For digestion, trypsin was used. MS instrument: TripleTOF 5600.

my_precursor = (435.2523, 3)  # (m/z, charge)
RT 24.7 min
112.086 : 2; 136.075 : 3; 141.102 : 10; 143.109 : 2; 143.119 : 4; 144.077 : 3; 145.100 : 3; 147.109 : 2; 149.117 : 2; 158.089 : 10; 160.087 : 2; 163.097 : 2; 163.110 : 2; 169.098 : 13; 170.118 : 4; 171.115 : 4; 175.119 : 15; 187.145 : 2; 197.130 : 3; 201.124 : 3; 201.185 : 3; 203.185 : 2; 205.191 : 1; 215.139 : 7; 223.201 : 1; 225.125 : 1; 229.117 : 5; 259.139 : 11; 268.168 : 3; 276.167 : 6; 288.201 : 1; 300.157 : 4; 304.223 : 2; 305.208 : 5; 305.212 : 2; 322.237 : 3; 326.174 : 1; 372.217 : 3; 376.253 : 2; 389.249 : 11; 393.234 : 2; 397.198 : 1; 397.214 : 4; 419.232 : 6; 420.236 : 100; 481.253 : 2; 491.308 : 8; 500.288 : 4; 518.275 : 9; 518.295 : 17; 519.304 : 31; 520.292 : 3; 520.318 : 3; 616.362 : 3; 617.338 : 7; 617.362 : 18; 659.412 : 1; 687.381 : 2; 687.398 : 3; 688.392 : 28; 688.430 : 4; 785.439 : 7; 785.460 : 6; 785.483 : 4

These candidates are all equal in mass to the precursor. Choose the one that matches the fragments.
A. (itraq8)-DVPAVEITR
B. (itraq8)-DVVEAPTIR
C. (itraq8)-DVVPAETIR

(itraq8)-DVPAVEITR, listed as A.

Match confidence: very high
Peaks accounted for: 112.09 (imm. R-NH3), 141.10 (int(PA-CO)), 169.10 (int(PA)), 175.12 (y1), 187.15 (int(IT-CO)), 197.13 (int(VP)), 201.12 (int(VE-CO)), 215.14 (int(IT)), 229.12 (int(VE)), 259.14 (y2-NH3), 268.17 (int(VPA)), 276.17 (y2), 300.16 (int(AVE)), 305.21 (intact tag), 372.22 (y3-NH3), 389.25 (y3), 393.23 (y7²⁺), 420.24 (b1), 491.31 (a2), 500.29 (y4-H2O), 518.30 (y4), 519.30 (b2), 616.36 (b3), 617.36 (y5), 687.40 (b4), 688.39 (y6), 785.46 (y7)